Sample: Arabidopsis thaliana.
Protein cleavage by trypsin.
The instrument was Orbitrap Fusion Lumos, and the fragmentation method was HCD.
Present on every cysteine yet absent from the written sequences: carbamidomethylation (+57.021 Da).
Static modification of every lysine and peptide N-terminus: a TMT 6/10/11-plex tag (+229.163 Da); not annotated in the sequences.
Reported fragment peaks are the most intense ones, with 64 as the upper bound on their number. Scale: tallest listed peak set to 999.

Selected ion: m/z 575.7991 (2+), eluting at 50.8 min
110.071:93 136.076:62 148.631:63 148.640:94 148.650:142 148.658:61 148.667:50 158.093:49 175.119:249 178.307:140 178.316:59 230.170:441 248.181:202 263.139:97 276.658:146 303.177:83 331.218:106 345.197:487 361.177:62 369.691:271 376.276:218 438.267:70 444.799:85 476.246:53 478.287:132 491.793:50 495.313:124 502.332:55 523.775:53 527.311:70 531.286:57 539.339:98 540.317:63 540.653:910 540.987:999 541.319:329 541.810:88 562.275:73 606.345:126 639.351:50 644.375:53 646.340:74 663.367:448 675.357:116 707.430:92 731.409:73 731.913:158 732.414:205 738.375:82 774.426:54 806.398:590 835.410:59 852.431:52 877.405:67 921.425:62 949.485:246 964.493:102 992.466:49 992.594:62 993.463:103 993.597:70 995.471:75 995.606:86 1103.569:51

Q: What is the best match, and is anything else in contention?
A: DWVSCVR (95%)

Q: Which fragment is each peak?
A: y1-NH3 at 158.093, y1 at 175.119, whole tag at 230.170, b1 at 345.197, y6 at 806.398, b5 at 877.405

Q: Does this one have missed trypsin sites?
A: None.

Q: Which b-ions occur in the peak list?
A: b1 and b5.

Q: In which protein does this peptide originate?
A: Small ribosomal subunit protein RACK1z (RACK1A, O24456), residues 151 to 157.